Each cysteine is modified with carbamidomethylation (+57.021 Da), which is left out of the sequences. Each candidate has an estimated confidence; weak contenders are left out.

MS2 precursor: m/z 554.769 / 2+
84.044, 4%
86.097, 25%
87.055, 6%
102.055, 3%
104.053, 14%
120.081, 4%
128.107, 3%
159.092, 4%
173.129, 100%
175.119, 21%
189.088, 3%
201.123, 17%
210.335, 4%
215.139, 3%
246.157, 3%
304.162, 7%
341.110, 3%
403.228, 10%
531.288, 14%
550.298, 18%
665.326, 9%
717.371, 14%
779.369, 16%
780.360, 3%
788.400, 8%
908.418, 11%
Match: SLENDFVER, firm
Molecular formula: C47H73N13O18 | Calculated mass: 1107.5197 Da | Share of listed intensity explained: 77% | Cleavages seen: 7 of 8 | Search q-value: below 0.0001 | Protein: Acetyl-coA carboxylase (BN1205_071180, V4YZX5) | Position in protein: 1933-1941 | Protein's organism: Toxoplasma gondii | Neutral mass: 1107.523 Da
Annotation:
84.044, 4% E-H2O immonium
86.097, 25% L/I immonium
87.055, 6% N immonium
102.055, 3% E immonium
104.053, 14% unassigned
120.081, 4% F immonium
128.107, 3% unassigned
159.092, 4% unassigned
173.129, 100% a2
175.119, 21% y1
189.088, 3% unassigned
201.123, 17% b2
210.335, 4% unassigned
215.139, 3% unassigned
246.157, 3% unassigned
304.162, 7% y2
341.110, 3% unassigned
403.228, 10% y3
531.288, 14% unassigned
550.298, 18% y4
665.326, 9% y5
717.371, 14% unassigned
779.369, 16% y6
780.360, 3% unassigned
788.400, 8% unassigned
908.418, 11% y7

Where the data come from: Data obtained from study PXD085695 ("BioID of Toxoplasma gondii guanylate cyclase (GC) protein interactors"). Taxon: Toxoplasma gondii RH. Recorded for this sample: strain: RH; material: tachyzoites (purified from human foreskin fibroblasts); treatment: biotin 160 µM; time: 18 h; medium: D10 medium on human foreskin fibroblasts; extract: streptavidin pull-down of biotinylated proteins, on-bead trypsin digest. Protease: trypsin. The mass spectrometer used for acquisition was Q Exactive.